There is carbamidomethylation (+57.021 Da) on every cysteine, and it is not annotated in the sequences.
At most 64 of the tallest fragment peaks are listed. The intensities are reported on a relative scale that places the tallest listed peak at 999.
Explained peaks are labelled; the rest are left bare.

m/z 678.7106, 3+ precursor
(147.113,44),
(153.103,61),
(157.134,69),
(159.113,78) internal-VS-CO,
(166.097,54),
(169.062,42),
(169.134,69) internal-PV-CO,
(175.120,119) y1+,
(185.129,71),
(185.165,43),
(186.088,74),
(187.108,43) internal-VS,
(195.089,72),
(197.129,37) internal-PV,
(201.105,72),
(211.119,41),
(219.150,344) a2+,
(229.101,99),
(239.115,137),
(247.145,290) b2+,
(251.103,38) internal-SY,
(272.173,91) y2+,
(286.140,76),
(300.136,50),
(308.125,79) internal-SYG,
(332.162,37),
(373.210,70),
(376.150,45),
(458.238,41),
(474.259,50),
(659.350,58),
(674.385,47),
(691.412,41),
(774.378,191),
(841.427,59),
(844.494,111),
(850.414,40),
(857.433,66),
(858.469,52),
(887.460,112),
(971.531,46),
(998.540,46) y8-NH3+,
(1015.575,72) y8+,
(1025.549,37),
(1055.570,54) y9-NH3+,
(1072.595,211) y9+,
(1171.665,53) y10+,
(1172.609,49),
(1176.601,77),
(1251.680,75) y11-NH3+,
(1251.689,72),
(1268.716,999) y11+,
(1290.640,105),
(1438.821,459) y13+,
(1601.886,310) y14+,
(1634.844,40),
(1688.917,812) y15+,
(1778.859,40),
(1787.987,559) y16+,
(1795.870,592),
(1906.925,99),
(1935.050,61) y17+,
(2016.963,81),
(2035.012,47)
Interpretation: VFVSYGLPVGPYEVVRPR, 99%
Bond coverage: 11 of 17
Protein match: D-alanine--D-alanine ligase (ddl, A0ABY3YZ19)
Protein positions: 160-177
Observed mass: 2033.110 Da
Order taken from the database: G6-L7, P11-R16

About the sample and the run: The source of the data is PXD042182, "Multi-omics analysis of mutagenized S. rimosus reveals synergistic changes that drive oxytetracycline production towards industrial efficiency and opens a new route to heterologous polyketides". Biological source: Streptomyces rimosus subsp. rimosus. Conditions of this sample: material: cells. The digestion used trypsin. The instrument was Q Exactive HF. Note that fragments of known charge are reported as if singly charged.